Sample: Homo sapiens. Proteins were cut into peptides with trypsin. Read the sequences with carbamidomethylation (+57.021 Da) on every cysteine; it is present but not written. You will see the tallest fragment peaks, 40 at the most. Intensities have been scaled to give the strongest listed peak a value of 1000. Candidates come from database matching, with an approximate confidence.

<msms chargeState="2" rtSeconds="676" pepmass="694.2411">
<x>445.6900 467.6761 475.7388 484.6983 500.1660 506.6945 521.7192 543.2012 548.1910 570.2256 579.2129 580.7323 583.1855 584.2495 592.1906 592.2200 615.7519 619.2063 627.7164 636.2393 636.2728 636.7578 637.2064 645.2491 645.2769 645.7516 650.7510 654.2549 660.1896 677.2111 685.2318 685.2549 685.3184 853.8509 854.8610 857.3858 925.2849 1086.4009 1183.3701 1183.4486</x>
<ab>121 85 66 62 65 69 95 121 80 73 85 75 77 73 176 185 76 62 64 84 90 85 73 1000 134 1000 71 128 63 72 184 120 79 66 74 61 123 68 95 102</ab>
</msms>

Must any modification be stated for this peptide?
Yes, specifically phosphorylation on S9.

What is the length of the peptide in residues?
Number of residues: 11.

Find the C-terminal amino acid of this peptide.
Residue: aspartate (D).

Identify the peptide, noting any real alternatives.
GFEEEHKDS(ph)DD (confident)

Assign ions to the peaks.
543.2012,y9-H3PO4 2+
583.1855,y9-H2O 2+
592.1906,y9 2+
592.2200,b5
619.2063,b10-NH3 2+
627.7164,b10 2+
645.2491,parent-H3PO4 2+
645.7516,parent-H3PO4 2+ isotope
685.2318,parent-H2O 2+
857.3858,b7
925.2849,y7
1183.3701,y9